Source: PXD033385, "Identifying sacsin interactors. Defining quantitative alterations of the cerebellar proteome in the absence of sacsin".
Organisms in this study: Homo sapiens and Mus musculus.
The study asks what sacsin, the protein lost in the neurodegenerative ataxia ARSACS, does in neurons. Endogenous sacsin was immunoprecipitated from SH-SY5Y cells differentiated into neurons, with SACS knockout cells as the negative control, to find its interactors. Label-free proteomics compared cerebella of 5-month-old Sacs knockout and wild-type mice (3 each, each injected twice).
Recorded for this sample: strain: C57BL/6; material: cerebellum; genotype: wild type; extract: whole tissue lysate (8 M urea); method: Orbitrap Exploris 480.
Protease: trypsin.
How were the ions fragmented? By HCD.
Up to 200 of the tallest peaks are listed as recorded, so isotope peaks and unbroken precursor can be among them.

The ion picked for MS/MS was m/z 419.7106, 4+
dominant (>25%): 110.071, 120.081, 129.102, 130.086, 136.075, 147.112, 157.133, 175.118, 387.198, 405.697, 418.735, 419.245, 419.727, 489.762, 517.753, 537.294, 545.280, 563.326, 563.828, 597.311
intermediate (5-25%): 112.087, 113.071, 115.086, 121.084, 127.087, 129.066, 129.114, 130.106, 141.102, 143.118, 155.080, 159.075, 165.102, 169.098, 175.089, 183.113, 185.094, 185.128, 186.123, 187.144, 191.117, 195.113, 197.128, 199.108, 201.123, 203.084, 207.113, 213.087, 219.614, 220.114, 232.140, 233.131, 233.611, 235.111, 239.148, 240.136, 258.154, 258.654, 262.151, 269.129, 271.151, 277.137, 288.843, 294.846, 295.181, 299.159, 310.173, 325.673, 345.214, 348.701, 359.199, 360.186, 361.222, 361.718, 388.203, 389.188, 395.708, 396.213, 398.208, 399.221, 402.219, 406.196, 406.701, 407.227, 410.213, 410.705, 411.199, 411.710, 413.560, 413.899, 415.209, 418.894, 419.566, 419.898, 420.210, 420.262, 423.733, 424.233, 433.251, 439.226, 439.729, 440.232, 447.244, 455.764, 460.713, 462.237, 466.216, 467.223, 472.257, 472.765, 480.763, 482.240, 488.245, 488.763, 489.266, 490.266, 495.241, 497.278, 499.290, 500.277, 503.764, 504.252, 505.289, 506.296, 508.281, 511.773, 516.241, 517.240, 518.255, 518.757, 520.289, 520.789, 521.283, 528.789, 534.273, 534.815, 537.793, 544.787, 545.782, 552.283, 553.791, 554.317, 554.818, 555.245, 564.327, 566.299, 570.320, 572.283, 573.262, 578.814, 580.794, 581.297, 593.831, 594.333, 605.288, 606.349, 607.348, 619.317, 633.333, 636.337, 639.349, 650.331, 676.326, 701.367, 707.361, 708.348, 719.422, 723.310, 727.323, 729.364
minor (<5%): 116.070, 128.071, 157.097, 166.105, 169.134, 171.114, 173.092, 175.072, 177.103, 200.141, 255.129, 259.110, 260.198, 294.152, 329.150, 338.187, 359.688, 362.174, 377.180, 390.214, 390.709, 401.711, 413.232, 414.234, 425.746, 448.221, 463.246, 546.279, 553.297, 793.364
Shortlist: {"RTEEGPT(-h2o)LSYGRDGR": "probable"}
Modified residues: dehydration on T7; Elemental formula: C69H110N24O25; Theoretical neutral mass: 1674.8074 Da; Error: +3.5 ppm; Intensity explained: 14%; Cleavages seen: 8 of 14; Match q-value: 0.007; Order not fixed by the main ion series: R1-T2, P6-T7, S9-D13
Peak annotations: y7²⁺ at 405.697 | immonium Y at 136.075 | b3 at 387.198 | y1 at 175.118 | b4 at 516.241 | y7²⁺ M+1 at 406.196 | y2 at 232.140 | b5 at 573.262 | y10²⁺ at 552.283 | b3 M+1 at 388.203 | y11²⁺ at 580.794 | a3 at 359.199 | y8²⁺ at 462.237 | immonium R-NH3 at 112.087 | y7²⁺ M+2 at 406.701 | a4 at 488.245 | b2 at 258.154 | y11²⁺ M+1 at 581.297 | a1 at 129.114 | p-H2O⁴⁺ at 415.209 | y9-NH3²⁺ at 495.241 | y11-NH3²⁺ at 572.283 | y7-NH3 at 793.364 | b7²⁺ at 377.180